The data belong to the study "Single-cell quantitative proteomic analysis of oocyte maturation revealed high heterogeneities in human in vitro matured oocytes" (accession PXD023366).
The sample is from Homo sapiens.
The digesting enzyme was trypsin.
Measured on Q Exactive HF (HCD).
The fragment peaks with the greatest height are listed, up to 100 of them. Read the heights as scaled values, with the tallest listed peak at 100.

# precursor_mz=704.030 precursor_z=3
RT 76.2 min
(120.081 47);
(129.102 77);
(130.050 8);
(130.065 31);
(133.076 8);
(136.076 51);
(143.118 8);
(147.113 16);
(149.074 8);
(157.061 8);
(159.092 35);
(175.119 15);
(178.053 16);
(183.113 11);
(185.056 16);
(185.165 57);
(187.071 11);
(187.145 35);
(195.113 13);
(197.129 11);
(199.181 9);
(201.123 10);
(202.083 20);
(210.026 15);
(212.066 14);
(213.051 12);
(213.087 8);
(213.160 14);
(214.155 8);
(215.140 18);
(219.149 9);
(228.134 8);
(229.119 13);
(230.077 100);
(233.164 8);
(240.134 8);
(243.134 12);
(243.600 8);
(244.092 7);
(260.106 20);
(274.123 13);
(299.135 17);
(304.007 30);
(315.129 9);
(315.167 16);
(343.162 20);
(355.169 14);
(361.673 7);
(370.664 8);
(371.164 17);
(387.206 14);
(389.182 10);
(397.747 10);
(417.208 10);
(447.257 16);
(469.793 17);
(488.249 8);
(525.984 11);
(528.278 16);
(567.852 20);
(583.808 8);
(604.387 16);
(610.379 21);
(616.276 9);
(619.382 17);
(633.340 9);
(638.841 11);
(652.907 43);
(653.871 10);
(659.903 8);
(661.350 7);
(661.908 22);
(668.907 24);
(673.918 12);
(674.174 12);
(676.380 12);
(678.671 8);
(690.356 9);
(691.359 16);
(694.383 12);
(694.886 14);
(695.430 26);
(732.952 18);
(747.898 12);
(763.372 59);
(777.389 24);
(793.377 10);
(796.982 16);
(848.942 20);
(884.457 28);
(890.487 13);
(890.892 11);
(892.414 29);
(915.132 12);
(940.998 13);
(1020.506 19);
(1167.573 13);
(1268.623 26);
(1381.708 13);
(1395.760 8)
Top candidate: DNIACVILTFKEPFGTEGR 99%
Formula: C94H148N24O29S
Monoisotopic mass: 2109.0565 Da
Bonds covered: 11 of 18
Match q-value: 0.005
Protein: Glucose-6-phosphate 1-dehydrogenase (G6PD, P11413)
Position in protein: 228-246
Protein's organism: Homo sapiens
Neutral mass: 2109.068 Da
Peaks accounted for: 120.081 is F immonium; 175.119 is y1; 202.083 is a2; 212.066 is b2-H2O; 213.051 is b2-NH3; 230.077 is b2; 274.123 is internal-ACV; 315.167 is a3; 343.162 is b3; 387.206 is internal-IACV; 616.276 is b6; 691.359 is y12^2; 747.898 is y13^2; 763.372 is y7; 848.942 is y15^2; 884.457 is y16^2; 892.414 is y8; 940.998 is y17^2; 1020.506 is y9; 1167.573 is y10; 1268.623 is y11; 1381.708 is y12